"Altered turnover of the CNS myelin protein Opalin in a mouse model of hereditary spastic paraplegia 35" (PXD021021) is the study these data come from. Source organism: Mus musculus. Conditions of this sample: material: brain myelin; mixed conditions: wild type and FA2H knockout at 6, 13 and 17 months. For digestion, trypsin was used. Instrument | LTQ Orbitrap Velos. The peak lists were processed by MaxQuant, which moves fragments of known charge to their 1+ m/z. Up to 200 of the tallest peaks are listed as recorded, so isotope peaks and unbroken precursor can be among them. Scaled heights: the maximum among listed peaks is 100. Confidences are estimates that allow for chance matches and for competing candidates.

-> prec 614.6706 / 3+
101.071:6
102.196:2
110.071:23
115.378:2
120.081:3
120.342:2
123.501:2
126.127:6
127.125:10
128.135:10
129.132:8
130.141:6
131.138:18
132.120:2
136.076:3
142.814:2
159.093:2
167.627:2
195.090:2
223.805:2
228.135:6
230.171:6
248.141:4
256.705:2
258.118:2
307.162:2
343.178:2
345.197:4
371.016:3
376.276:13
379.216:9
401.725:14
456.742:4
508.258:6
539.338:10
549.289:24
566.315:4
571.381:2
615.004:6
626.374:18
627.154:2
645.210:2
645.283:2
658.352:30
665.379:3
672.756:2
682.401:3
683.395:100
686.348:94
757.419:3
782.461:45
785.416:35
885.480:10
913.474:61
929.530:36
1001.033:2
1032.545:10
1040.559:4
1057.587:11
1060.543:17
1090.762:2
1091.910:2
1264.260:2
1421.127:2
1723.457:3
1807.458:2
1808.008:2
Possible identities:
1) [TMT6plex]-DFGHVQFVGSYK[TMT6plex] 99%
Monoisotopic mass: 1840.9878 Da
Precursor error: +1.2 ppm
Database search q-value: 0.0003
Source protein: EGF-like repeat and discoidin I-like domain-containing protein 3 (Edil3, O35474)
Taxon: Mus musculus
Identified fragments: y4 683.395; b4 686.348; b6 913.474; y5 782.461; y6 929.530; b5 785.416; a4 658.352; b3 549.289; imm H 110.071; y3 626.374; reporter ion 131.138; b7 1060.543; y1 376.276; y7 1057.587; reporter ion 127.125; y2 539.338; a7 1032.545; a6 885.480; reporter ion 128.135; reporter ion 129.132; internal-VQ 228.135; reporter ion 130.141; imm Q 101.071; intact tag 230.171; reporter ion 126.127; b1 345.197; y7-NH3 1040.559; a5 757.419; imm F 120.081; imm Y 136.076; y4-H2O 665.379